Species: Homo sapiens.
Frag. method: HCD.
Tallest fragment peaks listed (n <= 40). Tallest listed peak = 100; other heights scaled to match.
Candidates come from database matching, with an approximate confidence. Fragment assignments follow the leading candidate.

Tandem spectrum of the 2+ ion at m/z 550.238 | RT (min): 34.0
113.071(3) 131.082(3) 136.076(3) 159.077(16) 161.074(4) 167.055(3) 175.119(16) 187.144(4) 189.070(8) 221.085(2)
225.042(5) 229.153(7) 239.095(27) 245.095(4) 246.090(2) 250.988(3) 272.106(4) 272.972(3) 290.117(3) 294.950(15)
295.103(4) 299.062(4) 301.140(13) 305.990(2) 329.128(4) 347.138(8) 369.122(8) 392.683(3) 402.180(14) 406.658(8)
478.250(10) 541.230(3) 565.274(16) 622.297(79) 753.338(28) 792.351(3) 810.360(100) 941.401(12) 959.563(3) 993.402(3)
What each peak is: 131.082: a2 | 159.077: b2 | 161.074: internal-GM-CO | 175.119: y1 | 189.070: internal-GM | 246.090: internal-GMG | 272.106: b3-H2O | 290.117: b3 | 329.128: b4-H2O | 347.138: b4 | 541.230: prec-H2O++ | 565.274: y5 | 622.297: y6 | 753.338: y7 | 792.351: y8-H2O | 810.360: y8 | 941.401: y9
Peptide candidates:
1. TGMGMGSTMAR, 99%
Elemental formula: C41H74N14O15S3; Theoretical neutral mass: 1098.4620 Da; Bond coverage: 6 of 10; Observed mass: 1098.461 Da; Order not shown by the fragments: T1-G2, S7-A10